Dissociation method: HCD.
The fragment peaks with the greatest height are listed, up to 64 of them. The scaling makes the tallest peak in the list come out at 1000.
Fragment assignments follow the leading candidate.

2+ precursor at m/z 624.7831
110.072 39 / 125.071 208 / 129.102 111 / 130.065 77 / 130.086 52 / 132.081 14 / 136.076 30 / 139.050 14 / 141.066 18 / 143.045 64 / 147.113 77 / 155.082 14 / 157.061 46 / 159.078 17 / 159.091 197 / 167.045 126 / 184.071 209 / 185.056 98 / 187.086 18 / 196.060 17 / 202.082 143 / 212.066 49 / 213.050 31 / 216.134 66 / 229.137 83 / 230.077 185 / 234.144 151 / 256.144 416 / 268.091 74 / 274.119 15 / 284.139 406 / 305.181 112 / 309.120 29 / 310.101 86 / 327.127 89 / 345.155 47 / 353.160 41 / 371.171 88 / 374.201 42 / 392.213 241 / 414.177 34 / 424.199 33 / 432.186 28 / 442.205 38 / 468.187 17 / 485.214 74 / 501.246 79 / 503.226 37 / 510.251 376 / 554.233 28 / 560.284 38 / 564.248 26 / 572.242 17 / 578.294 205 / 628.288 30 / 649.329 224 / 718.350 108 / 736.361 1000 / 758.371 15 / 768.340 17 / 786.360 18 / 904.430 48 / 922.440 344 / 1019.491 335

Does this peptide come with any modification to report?
Modifications to report: none.

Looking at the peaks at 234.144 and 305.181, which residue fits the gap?
The observed gap, 71.037, agrees with the residue mass of alanine (A), 71.037.

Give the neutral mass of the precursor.
1247.552 Da, which is the difference m/z − 1.00728 multiplied by 2.

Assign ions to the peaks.
y1-H2O+	129.10
y1-NH3+	130.09
int SA-H2O	141.07
y1+	147.11
int SA	159.08
imm. W	159.09
a2+	202.08
b2-H2O+	212.07
b2-NH3+	213.05
y2-H2O+	216.13
b2+	230.08
y2+	234.14
int PW-CO	256.14
int WS	274.12
int PW	284.14
y3+	305.18
b3-H2O+	309.12
b3-NH3+	310.10
b3+	327.13
int WSA	345.16
int PWS-H2O	353.16
int PWS	371.17
y4-H2O+	374.20
y4+	392.21
int SAWS	432.19
int PWSA	442.21
y9-H2O++	501.25
y9++	510.25
y5-H2O+	560.28
y5+	578.29
int PWSAW	628.29
y6+	649.33
y7-H2O+	718.35
y7+	736.36
y8-H2O+	904.43
y8+	922.44
y9+	1019.49

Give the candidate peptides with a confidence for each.
NDPWSAWSASK
Match confidence: 0.99

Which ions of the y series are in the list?
y1, y2, y3, y4, y5, y6, y7, y8 and y9.

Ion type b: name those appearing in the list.
b2 and b3.

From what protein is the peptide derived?
Sorting nexin-9 (SNX9, Q9Y5X1), residues 105 to 115.

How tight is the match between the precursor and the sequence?
m/z calculated: 624.7858. Resulting error: -4.4 ppm.